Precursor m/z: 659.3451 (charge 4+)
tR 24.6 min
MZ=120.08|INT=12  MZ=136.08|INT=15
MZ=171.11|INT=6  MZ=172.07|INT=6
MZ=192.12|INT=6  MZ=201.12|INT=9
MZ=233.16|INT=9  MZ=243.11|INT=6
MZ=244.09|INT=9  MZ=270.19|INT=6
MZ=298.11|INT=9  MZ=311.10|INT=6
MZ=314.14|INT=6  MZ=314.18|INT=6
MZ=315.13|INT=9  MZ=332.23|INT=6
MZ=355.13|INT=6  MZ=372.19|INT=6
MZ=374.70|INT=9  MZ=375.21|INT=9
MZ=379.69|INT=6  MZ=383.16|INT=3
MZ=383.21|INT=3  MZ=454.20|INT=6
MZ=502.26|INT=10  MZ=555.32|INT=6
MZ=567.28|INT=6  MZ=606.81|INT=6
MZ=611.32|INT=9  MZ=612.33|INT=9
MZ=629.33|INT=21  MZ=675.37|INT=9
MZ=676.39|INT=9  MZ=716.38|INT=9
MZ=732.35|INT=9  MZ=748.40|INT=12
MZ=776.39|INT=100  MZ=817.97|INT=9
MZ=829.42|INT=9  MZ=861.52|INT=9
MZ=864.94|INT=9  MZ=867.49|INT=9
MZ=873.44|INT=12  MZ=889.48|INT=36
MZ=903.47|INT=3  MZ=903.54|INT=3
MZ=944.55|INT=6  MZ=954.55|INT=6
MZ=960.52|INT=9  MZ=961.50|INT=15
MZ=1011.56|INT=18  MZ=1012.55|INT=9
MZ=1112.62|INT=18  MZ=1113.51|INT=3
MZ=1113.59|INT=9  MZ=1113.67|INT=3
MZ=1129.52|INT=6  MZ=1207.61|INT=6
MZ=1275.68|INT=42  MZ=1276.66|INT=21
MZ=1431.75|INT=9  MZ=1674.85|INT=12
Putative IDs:
1. LREETFIANEGVYTGQFIYAGKK (near certain, 99%)
Precursor error: +0.9 ppm
Share of listed intensity explained: 57%
Cleavages seen: 11 of 22
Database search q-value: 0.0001
Neutral mass: 2633.351 Da
Assigned peaks:
MZ=120.08|INT=12(imm. F)  MZ=136.08|INT=15(imm. Y)
MZ=171.11|INT=6(none)  MZ=172.07|INT=6(none)
MZ=192.12|INT=6(none)  MZ=201.12|INT=9(none)
MZ=233.16|INT=9(none)  MZ=243.11|INT=6(none)
MZ=244.09|INT=9(none)  MZ=270.19|INT=6(b2)
MZ=298.11|INT=9(none)  MZ=311.10|INT=6(none)
MZ=314.14|INT=6(none)  MZ=314.18|INT=6(none)
MZ=315.13|INT=9(int ANE)  MZ=332.23|INT=6(y3)
MZ=355.13|INT=6(none)  MZ=372.19|INT=6(none)
MZ=374.70|INT=9(none)  MZ=375.21|INT=9(none)
MZ=379.69|INT=6(b6-H2O^2+)  MZ=383.16|INT=3(none)
MZ=383.21|INT=3(none)  MZ=454.20|INT=6(none)
MZ=502.26|INT=10(none)  MZ=555.32|INT=6(none)
MZ=567.28|INT=6(none)  MZ=606.81|INT=6(none)
MZ=611.32|INT=9(b5-H2O)  MZ=612.33|INT=9(none)
MZ=629.33|INT=21(b5)  MZ=675.37|INT=9(none)
MZ=676.39|INT=9(none)  MZ=716.38|INT=9(y13^2+)
MZ=732.35|INT=9(none)  MZ=748.40|INT=12(a6)
MZ=776.39|INT=100(b6)  MZ=817.97|INT=9(none)
MZ=829.42|INT=9(y15-NH3^2+)  MZ=861.52|INT=9(none)
MZ=864.94|INT=9(y16-NH3^2+)  MZ=867.49|INT=9(none)
MZ=873.44|INT=12(y16^2+)  MZ=889.48|INT=36(b7)
MZ=903.47|INT=3(none)  MZ=903.54|INT=3(none)
MZ=944.55|INT=6(none)  MZ=954.55|INT=6(y8)
MZ=960.52|INT=9(b8)  MZ=961.50|INT=15(none)
MZ=1011.56|INT=18(y9)  MZ=1012.55|INT=9(none)
MZ=1112.62|INT=18(y10)  MZ=1113.51|INT=3(none)
MZ=1113.59|INT=9(none)  MZ=1113.67|INT=3(none)
MZ=1129.52|INT=6(none)  MZ=1207.61|INT=6(none)
MZ=1275.68|INT=42(y11)  MZ=1276.66|INT=21(none)
MZ=1431.75|INT=9(y13)  MZ=1674.85|INT=12(y15)

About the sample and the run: Sample conditions: organism: Schwanniomyces etchellsii; strain: CECT 11406; material: yeast cells. Proteolytic enzyme: trypsin. Tandem mass spectra were obtained on TripleTOF 6600+.